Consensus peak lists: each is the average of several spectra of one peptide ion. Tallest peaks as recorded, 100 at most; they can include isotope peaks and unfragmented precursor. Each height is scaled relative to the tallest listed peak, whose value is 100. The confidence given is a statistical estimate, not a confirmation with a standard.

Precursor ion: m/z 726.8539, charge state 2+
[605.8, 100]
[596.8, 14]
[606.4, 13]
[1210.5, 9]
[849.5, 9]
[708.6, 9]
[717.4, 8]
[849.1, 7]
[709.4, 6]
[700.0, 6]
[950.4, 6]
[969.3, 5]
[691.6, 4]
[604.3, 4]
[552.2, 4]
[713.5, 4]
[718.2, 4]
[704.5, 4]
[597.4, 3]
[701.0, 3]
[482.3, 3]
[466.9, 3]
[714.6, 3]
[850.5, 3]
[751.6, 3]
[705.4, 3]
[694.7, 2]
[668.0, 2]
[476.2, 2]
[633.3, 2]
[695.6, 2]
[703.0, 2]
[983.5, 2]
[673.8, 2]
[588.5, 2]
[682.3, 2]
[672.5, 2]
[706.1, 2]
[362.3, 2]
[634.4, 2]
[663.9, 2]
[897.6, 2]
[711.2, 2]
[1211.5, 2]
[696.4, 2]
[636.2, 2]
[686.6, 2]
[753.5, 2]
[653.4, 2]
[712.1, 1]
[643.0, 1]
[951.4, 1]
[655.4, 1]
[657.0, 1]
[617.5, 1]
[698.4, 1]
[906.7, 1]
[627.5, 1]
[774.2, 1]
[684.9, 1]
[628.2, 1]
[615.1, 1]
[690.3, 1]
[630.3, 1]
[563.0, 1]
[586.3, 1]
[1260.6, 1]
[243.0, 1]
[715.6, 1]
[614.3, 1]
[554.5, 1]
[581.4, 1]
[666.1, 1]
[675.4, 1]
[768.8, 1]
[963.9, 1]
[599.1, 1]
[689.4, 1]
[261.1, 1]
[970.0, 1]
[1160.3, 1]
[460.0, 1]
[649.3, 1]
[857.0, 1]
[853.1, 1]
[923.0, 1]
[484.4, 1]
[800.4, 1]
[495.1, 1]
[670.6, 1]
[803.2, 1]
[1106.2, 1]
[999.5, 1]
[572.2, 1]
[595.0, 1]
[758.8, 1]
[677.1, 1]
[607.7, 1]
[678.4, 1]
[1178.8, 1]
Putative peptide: LEPYTPFEETAR
ID confidence: good
Theoretical neutral mass: 1451.6933 Da
Share of listed intensity explained: 44%
Bond coverage: 4 of 11
From protein: Elongator complex protein 5 (iki1, O94495)
Protein positions: 227-238
Species: Schizosaccharomyces pombe
Residues the ladder does not order: L1-E2, P3-Y4, P6-E8, E9-R12
What each peak is: y4 at 476.2, y10-H2O^2 at 596.8, b5 at 604.3, y10^2 at 605.8, y7 at 849.5, y7 iso1 at 850.5, y8 at 950.4, y8 iso1 at 951.4, y10 at 1210.5, y10 iso1 at 1211.5

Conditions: Sample organism: Schizosaccharomyces pombe. For these spectra the fragmentation method was CID. Fragment masses are of low resolution, good to about 0.5 m/z.